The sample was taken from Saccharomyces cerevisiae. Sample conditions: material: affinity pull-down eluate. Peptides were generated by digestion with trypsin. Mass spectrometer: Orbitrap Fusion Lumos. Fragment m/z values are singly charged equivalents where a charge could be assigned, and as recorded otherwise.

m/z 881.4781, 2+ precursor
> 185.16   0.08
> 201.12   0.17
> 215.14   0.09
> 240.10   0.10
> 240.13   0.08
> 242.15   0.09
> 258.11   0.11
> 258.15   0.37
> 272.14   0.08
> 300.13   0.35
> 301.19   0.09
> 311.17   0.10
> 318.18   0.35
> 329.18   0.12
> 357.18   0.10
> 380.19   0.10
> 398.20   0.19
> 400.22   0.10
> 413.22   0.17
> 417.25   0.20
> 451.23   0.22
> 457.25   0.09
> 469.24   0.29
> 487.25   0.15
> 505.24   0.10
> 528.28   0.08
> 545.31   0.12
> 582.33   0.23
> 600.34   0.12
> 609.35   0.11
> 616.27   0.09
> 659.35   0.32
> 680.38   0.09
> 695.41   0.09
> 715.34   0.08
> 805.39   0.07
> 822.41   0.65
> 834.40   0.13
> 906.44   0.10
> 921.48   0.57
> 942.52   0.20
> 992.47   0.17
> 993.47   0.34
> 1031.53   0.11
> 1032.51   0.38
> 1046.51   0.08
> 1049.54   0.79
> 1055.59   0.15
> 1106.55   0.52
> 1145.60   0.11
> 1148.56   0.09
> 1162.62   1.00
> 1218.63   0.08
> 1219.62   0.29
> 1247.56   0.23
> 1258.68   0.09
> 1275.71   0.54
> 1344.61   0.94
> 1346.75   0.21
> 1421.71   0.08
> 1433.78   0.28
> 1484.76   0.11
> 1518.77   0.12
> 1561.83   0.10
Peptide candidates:
  SLGASALLQVYNQVGNK (prob. 0.99)
PTMs: none
Monoisotopic mass: 1760.9421 Da
Error: -0.3 ppm
Share of listed intensity explained: 59%
Bond coverage: 13 of 16
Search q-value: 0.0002
Taxon: Saccharomyces cerevisiae
Observed mass: 1760.942 Da
Matched peaks: y3 at 318.18 | y4 at 417.25 | y5 at 545.31 | y6 at 659.35 | y7 at 822.41 | y8 at 921.48 | y9 at 1049.54 | y10 at 1162.62 | y11 at 1275.71 | y12 at 1346.75 | y13 at 1433.78 | y15 at 1561.83 | b2 at 201.12 | b3 at 258.15 | b4 at 329.18 | b6 at 487.25 | b7 at 600.34 | y4-NH3 at 400.22 | y5-NH3 at 528.28 | y7-NH3 at 805.39 | y9-NH3 at 1032.51 | y10-NH3 at 1145.60 | y11-NH3 at 1258.68 | b3-H2O at 240.13 | b4-H2O at 311.17 | b5-H2O at 398.20 | b6-H2O at 469.24 | b7-H2O at 582.33 | b8-H2O at 695.41 | a4 at 301.19 | internal-LQ at 242.15 | internal-QVYN at 505.24